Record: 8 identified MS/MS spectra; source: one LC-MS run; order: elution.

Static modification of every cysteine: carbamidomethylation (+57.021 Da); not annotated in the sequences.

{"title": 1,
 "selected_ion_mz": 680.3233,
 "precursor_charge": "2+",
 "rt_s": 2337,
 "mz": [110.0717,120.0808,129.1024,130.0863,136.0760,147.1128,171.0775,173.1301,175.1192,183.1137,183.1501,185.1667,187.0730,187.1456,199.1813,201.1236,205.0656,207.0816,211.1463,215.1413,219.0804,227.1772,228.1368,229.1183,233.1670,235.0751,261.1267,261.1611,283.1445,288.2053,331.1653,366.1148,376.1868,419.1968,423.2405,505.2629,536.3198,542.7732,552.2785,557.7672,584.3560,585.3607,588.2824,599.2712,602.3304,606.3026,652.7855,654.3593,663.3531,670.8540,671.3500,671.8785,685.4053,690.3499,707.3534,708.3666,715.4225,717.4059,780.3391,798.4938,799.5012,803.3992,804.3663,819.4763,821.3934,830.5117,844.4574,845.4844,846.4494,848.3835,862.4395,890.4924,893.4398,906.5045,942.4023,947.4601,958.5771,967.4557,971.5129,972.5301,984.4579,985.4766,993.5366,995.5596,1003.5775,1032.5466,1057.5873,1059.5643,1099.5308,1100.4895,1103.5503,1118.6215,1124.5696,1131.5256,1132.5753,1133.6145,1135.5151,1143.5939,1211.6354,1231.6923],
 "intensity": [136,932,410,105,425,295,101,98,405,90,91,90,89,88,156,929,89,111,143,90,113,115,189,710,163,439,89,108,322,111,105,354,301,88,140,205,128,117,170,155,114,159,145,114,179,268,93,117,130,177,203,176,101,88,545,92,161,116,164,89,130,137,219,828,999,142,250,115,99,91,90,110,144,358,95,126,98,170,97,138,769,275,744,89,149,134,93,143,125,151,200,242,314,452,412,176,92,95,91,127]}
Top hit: DIFYNTTGCLR
How sure: 0.99
Identified fragments: 120.0808 imm. F, 136.0760 imm. Y, 175.1192 y_1, 201.1236 a_2, 229.1183 b_2, 288.2053 y_2, 376.1868 b_3, 606.3026 y_5, 707.3534 y_6, 804.3663 y_7-NH3, 821.3934 y_7, 984.4579 y_8, 1131.5256 y_9

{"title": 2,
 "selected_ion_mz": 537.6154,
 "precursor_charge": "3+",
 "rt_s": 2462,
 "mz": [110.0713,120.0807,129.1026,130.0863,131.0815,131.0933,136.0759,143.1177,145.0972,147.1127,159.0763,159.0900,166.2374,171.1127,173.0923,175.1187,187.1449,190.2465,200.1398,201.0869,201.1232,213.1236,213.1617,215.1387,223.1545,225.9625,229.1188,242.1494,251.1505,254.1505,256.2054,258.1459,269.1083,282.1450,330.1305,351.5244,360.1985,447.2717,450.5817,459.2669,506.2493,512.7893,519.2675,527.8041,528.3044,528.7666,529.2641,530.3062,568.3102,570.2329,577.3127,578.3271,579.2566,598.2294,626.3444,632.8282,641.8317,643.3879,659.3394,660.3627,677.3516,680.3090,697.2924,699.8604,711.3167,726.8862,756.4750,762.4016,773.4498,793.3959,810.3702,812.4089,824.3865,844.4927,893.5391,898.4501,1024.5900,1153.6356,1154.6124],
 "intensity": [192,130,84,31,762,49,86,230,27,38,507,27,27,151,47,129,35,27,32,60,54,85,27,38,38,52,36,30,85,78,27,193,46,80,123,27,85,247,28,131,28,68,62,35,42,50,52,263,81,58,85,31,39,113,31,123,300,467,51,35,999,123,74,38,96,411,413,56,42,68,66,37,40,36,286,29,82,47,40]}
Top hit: SAVAEEMHLLAVNAR
How sure: 0.99
Identified fragments: 110.0713 imm. H, 131.0815 a_2, 143.1177 int(AV-CO), 159.0763 b_2, 171.1127 int(AV), 173.0923 int(AE-CO), 175.1187 y_1, 201.0869 int(AE), 223.1545 int(HL-CO), 242.1494 int(AVA), 251.1505 int(HL), 258.1459 b_3, 269.1083 int(MH), 330.1305 int(AEE), 360.1985 y_3, 447.2717 y_8²⁺, 459.2669 y_4, 512.7893 y_9²⁺, 530.3062 y_5, 568.3102 y_10-H2O²⁺, 577.3127 y_10²⁺, 632.8282 y_11-H2O²⁺, 641.8317 y_11²⁺, 643.3879 y_6, 677.3516 y_12²⁺, 726.8862 y_13²⁺, 756.4750 y_7, 762.4016 y_14²⁺, 893.5391 y_8

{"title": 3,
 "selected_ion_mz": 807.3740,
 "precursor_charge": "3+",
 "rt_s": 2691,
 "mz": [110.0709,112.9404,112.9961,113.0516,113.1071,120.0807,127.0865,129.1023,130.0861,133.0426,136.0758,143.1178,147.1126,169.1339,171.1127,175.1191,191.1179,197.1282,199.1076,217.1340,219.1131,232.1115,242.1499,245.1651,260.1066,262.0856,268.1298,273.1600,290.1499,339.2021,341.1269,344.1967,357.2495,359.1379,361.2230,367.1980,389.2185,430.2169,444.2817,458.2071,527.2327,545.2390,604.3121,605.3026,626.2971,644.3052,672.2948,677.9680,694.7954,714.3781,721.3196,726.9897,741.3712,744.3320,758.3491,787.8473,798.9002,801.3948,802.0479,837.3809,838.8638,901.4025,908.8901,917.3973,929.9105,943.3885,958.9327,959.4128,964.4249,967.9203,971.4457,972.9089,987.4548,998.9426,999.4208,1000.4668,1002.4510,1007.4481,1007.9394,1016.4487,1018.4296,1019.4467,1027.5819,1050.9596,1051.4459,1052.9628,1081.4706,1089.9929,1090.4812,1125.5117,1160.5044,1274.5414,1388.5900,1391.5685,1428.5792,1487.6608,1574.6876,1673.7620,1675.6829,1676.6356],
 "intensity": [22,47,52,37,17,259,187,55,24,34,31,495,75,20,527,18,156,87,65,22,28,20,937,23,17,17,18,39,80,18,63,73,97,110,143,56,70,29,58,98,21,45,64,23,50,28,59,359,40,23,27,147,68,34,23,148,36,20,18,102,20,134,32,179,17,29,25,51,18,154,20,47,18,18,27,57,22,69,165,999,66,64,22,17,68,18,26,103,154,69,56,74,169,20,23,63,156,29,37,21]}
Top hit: GIAFPTCVSVNNCVCHCSPLK
How sure: 0.99
Identified fragments: 110.0709 imm. H, 120.0807 imm. F, 129.1023 y_1-H2O, 130.0861 y_1-NH3, 133.0426 imm. C(cam), 143.1178 a_2, 147.1126 y_1, 171.1127 b_2, 191.1179 int(AF-CO), 199.1076 int(PT), 219.1131 int(AF), 232.1115 int(CV-CO), 242.1499 b_3, 260.1066 int(CV), 262.0856 int(TC), 341.1269 int(PTC-H2O), 357.2495 y_3, 359.1379 int(PTC), 361.2230 a_4, 389.2185 b_4, 444.2817 y_4, 458.2071 int(PTCV), 545.2390 int(PTCVS), 604.3121 y_5, 644.3052 int(PTCVSV), 694.7954 y_11²⁺, 726.9897 y_18³⁺, 741.3712 y_6, 744.3320 y_12²⁺, 787.8473 y_13²⁺, 837.3809 y_14²⁺, 901.4025 y_7, 917.3973 y_15²⁺, 959.4128 y_16-NH3²⁺, 967.9203 y_16²⁺, 1000.4668 y_8, 1007.4481 y_17-H2O²⁺, 1007.9394 y_17-NH3²⁺, 1016.4487 y_17²⁺, 1081.4706 y_18-NH3²⁺, 1160.5044 y_9, 1274.5414 y_10, 1388.5900 y_11, 1487.6608 y_12, 1574.6876 y_13, 1673.7620 y_14

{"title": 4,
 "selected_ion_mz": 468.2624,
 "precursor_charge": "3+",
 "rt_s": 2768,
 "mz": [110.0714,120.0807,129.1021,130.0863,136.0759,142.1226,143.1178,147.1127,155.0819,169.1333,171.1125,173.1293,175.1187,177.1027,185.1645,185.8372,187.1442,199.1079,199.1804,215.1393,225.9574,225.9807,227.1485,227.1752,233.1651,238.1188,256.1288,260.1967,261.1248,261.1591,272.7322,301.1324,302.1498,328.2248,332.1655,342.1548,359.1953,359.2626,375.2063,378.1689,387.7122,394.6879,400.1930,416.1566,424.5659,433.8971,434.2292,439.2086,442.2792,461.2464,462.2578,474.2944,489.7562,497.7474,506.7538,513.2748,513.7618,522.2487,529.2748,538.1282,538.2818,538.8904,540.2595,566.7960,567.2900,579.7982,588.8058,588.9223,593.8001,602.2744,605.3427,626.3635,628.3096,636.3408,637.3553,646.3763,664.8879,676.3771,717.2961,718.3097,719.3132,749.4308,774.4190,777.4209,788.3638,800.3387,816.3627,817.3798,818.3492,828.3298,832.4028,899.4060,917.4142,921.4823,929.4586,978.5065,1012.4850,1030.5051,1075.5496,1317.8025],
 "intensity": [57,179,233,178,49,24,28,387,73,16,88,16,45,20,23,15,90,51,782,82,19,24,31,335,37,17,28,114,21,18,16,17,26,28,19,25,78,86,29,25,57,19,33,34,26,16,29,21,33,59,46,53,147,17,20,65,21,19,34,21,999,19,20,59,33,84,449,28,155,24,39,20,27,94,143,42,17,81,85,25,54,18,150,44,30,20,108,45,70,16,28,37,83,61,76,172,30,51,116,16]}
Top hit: LLTPGFHYDVLK
How sure: 0.99
Identified fragments: 110.0714 imm. H, 120.0807 imm. F, 129.1021 y_1-H2O, 130.0863 y_1-NH3, 136.0759 imm. Y, 147.1127 y_1, 155.0819 int(PG), 171.1125 int(TP-CO), 187.1442 int(LT-CO), 199.1079 int(TP), 199.1804 a_2, 215.1393 int(LT), 227.1752 b_2, 238.1188 int(TPG-H2O), 256.1288 int(TPG), 260.1967 y_2, 302.1498 int(PGF), 328.2248 b_3, 342.1548 int(GFH), 359.2626 y_3, 378.1689 int(YDV), 387.7122 y_6²⁺, 416.1566 int(HYD), 439.2086 int(PGFH), 461.2464 y_7²⁺, 462.2578 precursor-H2O³⁺, 474.2944 y_4, 489.7562 y_8²⁺, 513.7618 b_9-H2O²⁺, 529.2748 y_9-H2O²⁺, 538.2818 y_9²⁺, 579.7982 y_10-H2O²⁺, 588.8058 y_10²⁺, 602.2744 int(PGFHY), 636.3408 y_11-H2O²⁺, 637.3553 y_5, 717.2961 int(PGFHYD), 774.4190 y_6, 921.4823 y_7, 978.5065 y_8, 1075.5496 y_9

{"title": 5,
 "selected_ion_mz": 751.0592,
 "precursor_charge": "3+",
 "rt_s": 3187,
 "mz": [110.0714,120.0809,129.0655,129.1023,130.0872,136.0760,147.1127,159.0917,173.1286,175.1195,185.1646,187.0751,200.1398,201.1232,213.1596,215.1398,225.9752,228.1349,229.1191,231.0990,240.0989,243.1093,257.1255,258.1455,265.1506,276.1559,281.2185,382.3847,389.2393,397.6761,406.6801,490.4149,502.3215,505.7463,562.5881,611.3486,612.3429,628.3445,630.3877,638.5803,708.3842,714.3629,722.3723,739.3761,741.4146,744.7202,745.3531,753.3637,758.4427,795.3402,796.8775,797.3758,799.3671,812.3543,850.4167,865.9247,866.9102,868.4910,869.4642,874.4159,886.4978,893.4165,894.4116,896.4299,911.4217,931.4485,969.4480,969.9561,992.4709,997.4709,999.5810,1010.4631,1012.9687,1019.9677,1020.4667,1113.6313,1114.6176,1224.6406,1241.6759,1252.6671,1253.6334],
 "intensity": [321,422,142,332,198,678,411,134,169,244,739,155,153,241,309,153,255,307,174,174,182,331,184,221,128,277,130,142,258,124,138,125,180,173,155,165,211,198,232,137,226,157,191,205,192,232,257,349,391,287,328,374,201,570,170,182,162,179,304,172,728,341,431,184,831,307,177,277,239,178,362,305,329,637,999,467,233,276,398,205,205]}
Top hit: QPQQSQDVVQNLQQQLLEK
How sure: 0.99
Identified fragments: 129.1023 y_1-H2O, 130.0872 y_1-NH3, 147.1127 y_1, 258.1455 y_2-H2O, 276.1559 y_2, 389.2393 y_3, 502.3215 y_4, 612.3429 y_10-H2O²⁺, 630.3877 y_5, 741.4146 y_6-NH3, 758.4427 y_6, 812.3543 b_7, 868.4910 y_7-H2O, 869.4642 y_7-NH3, 886.4978 y_7, 893.4165 b_8-H2O, 911.4217 b_8, 992.4709 b_9-H2O, 999.5810 y_8, 1113.6313 y_9, 1241.6759 y_10

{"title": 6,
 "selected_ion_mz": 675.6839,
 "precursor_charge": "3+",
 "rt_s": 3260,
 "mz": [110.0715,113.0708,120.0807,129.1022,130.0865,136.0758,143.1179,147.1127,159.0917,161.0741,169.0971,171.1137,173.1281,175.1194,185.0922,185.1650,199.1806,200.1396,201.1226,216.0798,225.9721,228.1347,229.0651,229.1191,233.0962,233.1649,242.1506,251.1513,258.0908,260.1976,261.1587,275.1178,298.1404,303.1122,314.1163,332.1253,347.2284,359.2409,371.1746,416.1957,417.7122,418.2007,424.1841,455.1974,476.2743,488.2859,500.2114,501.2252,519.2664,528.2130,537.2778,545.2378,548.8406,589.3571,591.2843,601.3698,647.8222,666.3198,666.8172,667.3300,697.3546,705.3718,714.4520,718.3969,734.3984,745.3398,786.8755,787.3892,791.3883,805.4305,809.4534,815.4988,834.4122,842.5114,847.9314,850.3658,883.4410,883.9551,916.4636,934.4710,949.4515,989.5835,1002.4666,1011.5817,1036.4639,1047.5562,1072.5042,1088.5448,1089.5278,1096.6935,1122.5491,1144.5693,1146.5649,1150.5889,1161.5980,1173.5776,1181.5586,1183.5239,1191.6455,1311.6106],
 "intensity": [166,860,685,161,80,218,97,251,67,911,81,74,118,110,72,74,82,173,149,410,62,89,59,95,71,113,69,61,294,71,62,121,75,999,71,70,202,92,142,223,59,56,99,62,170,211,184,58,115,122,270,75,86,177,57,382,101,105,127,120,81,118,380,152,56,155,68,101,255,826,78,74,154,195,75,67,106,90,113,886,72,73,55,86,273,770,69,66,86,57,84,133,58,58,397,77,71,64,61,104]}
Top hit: HLGQTPAESDFQILEIAR
How sure: 0.99
Identified fragments: 110.0715 imm. H, 120.0807 imm. F, 175.1194 y_1, 251.1513 b_2, 298.1404 int(PAE), 359.2409 y_3, 417.7122 b_8²⁺, 488.2859 y_4, 519.2664 b_5-H2O, 537.2778 b_5, 601.3698 y_5, 705.3718 b_7, 714.4520 y_6, 834.4122 b_8, 842.5114 y_7, 989.5835 y_8, 1036.4639 b_10, 1191.6455 y_10, 1311.6106 b_12

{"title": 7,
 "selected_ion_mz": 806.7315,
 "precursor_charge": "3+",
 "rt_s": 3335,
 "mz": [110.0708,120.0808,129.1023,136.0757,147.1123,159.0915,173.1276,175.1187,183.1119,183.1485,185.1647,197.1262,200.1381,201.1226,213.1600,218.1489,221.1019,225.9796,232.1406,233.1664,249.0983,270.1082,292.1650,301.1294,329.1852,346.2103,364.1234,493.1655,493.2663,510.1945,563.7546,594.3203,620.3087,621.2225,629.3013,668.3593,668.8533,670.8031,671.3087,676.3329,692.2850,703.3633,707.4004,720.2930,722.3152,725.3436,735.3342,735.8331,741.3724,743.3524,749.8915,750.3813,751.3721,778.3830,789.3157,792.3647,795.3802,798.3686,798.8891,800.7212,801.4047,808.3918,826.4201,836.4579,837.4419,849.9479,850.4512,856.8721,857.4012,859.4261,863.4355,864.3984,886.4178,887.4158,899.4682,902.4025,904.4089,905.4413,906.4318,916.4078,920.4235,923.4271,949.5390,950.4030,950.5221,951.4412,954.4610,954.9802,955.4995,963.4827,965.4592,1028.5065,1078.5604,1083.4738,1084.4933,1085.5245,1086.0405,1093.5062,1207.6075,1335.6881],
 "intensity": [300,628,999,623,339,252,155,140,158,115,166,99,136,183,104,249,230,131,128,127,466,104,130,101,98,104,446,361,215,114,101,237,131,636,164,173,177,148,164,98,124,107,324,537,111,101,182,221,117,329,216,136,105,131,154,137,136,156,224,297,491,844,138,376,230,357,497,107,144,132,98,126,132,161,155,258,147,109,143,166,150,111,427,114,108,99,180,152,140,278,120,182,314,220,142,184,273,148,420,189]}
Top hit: (pyro)-QHDEQVSLYKEELELTFQAK
How sure: 0.99
Identified fragments: 110.0708 imm. H, 120.0808 imm. F, 129.1023 y_1-H2O, 136.0757 imm. Y, 147.1123 y_1, 200.1381 y_2-H2O, 201.1226 y_2-NH3, 218.1489 y_2, 221.1019 a_2, 249.0983 b_2, 292.1650 int(YK), 329.1852 y_3-NH3, 346.2103 y_3, 364.1234 b_3, 493.1655 b_4, 510.1945 int(HDEQ), 594.3203 y_5, 621.2225 b_5, 668.3593 y_11²⁺, 670.8031 b_11²⁺, 671.3087 b_11²⁺ isotope, 707.4004 y_6, 720.2930 b_6, 735.3342 b_12²⁺, 735.8331 b_12²⁺ isotope, 741.3724 y_12-NH3²⁺, 749.8915 y_12²⁺, 789.3157 b_7-H2O, 800.7212 precursor-H2O³⁺, 836.4579 y_7, 849.9479 y_14²⁺, 850.4512 y_14²⁺ isotope, 899.4682 y_15²⁺, 902.4025 b_8-H2O, 904.4089 b_15-NH3²⁺, 920.4235 b_8, 949.5390 y_8, 954.4610 b_16-H2O²⁺, 1078.5604 y_9, 1083.4738 b_9, 1207.6075 y_10

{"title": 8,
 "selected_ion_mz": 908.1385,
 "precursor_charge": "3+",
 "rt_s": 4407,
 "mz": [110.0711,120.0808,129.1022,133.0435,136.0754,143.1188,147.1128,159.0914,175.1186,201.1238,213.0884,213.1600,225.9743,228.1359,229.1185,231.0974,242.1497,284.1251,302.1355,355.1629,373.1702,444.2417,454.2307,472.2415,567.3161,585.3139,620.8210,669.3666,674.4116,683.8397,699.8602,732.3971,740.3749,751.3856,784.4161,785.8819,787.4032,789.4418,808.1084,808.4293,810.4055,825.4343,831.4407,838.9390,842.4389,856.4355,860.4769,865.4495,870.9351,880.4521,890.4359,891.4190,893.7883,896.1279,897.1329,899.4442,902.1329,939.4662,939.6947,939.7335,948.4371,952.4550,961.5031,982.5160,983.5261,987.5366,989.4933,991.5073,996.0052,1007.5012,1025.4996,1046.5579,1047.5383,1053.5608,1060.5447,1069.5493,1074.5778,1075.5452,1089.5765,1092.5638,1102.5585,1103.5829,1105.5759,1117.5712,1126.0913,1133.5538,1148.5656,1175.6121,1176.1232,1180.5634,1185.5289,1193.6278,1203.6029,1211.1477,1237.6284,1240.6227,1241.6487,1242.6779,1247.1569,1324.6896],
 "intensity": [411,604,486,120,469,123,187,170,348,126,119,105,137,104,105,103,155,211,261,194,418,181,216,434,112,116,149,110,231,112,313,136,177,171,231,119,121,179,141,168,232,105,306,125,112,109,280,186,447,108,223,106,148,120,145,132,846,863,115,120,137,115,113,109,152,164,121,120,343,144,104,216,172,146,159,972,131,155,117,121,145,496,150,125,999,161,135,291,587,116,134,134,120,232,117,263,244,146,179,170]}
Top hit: ETAAVIFLHGLGDTGHGWADTLTAIR
How sure: 0.99
Identified fragments: 110.0711 imm. H, 120.0808 imm. F, 159.0914 imm. W, 175.1186 y_1, 213.0884 b_2-H2O, 213.1600 int(VI), 228.1359 int(GLG), 231.0974 b_2, 242.1497 int(AAV), 284.1251 b_3-H2O, 302.1355 b_3, 355.1629 b_4-H2O, 373.1702 b_4, 444.2417 a_5, 454.2307 b_5-H2O, 472.2415 b_5, 567.3161 b_6-H2O, 585.3139 b_6, 620.8210 y_11²⁺, 674.4116 y_6, 699.8602 y_13²⁺, 732.3971 b_7, 785.8819 y_15²⁺, 789.4418 y_7, 810.4055 b_16²⁺, 831.4407 y_24³⁺, 838.9390 b_17²⁺, 842.4389 y_16²⁺, 860.4769 y_8, 870.9351 y_17²⁺, 902.1329 precursor-H2O³⁺, 939.4662 y_18²⁺, 996.0052 y_19²⁺, 1046.5579 y_9, 1060.5447 y_20-H2O²⁺, 1069.5493 y_20²⁺, 1103.5829 y_10, 1117.5712 y_21-NH3²⁺, 1126.0913 y_21²⁺, 1175.6121 y_22²⁺, 1176.1232 y_22²⁺ isotope, 1211.1477 y_23²⁺, 1237.6284 y_24-H2O²⁺, 1240.6227 y_11, 1324.6896 b_13

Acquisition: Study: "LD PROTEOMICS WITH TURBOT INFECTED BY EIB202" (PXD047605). The origin of the sample is Scophthalmus maximus. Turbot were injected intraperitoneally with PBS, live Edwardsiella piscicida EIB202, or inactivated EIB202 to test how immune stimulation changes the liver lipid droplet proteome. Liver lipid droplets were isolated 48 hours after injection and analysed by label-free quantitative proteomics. Sample details: material: liver lipid droplets; time: 48 hours post-injection; treatment: PBS injection (control). For digestion, trypsin was used. Data were collected with HCD fragmentation on Q Exactive HF.